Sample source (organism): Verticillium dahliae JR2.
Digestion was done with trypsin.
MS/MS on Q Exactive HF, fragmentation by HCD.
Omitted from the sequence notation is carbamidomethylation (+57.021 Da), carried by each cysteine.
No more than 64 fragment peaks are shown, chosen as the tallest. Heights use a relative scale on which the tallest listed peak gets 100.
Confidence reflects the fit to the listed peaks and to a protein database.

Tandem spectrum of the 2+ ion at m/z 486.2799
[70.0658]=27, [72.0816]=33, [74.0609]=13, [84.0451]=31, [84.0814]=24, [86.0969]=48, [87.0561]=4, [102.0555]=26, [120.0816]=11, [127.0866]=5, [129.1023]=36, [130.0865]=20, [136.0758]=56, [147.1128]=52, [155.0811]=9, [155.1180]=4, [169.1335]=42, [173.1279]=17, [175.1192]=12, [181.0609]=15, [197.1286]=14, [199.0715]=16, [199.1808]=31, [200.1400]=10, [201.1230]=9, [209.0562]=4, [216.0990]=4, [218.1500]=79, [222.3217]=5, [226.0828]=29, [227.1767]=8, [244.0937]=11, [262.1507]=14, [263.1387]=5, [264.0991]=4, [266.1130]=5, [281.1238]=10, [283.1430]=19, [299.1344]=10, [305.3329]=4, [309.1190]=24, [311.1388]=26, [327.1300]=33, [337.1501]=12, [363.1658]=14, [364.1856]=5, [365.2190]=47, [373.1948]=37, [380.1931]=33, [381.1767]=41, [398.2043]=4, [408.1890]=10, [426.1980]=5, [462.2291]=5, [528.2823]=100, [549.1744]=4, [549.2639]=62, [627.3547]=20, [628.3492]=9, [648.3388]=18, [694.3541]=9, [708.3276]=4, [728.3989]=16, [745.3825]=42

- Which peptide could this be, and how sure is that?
  ILPVSAESR
Confidence in the match: 99%

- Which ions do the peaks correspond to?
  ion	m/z
imm P	70.0658
imm V	72.0816
imm E-H2O	84.0451
imm L/I	86.0969
imm E	102.0555
y(1)	175.1192
a(2)	199.1808
b(2)	227.1767
y(2)	262.1507
y(7)-H2O²⁺	364.1856
y(7)²⁺	373.1948
y(4)	462.2291
y(5)	549.2639
y(6)	648.3388
y(7)	745.3825
Probable second peptide in the scan: ENTVYFAK/2 at m/z 486.24, with y(1) 147.1128, y(2) 218.1500, b(2) 244.0937, y(3) 365.2190, y(4) 528.2823, y(5) 627.3547, y(6) 728.3989